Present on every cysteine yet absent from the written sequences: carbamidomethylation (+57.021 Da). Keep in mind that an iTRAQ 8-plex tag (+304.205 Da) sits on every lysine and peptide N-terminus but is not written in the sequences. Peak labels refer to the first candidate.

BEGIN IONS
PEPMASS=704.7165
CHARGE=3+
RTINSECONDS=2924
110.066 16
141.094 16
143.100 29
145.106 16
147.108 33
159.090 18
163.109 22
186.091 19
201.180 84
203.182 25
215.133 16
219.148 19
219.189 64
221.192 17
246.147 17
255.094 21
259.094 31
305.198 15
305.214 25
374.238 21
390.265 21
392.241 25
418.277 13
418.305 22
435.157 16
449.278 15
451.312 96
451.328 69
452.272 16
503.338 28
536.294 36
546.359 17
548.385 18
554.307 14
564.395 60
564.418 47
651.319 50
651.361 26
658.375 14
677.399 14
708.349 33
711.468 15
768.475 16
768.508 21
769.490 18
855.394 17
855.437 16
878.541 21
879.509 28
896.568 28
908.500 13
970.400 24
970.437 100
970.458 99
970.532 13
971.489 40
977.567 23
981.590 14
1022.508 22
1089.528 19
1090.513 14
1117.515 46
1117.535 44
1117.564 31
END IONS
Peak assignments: 392.241 b(1) | 451.312 y(1) | 536.294 b(3) | 564.395 y(2) | 651.319 b(4) | 708.349 b(5) | 711.468 y(3) | 768.475 y(4) | 855.394 b(6) | 879.509 y(5)-NH3 | 896.568 y(5) | 970.437 b(7) | 1117.515 b(8)
Match: SGSN[Deamidated]GFDFVQGFLK (near certain)
Modified residues: deamidation on N4; Formula: C83[13C]14H146N22[15N]2O28; Monoisotopic mass: 2111.1149 Da; Precursor error: +6.1 ppm; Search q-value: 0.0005; From protein: cytokinin dehydrogenase (Ahy_A01g001621, A0A445ENX5); Residues: 285-298; Organism: Arachis hypogaea; Observed mass: 2111.128 Da; Order not fixed by the main ion series: G2-S3

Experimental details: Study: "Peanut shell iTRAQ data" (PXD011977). Biological source: Arachis hypogaea. Conditions of this sample: run type: fraction series; material: shell; extract: high-pH reversed-phase peptide fraction; itraq channels: mixed treatment conditions. Protease used: trypsin. The peptides were measured on TripleTOF 5600.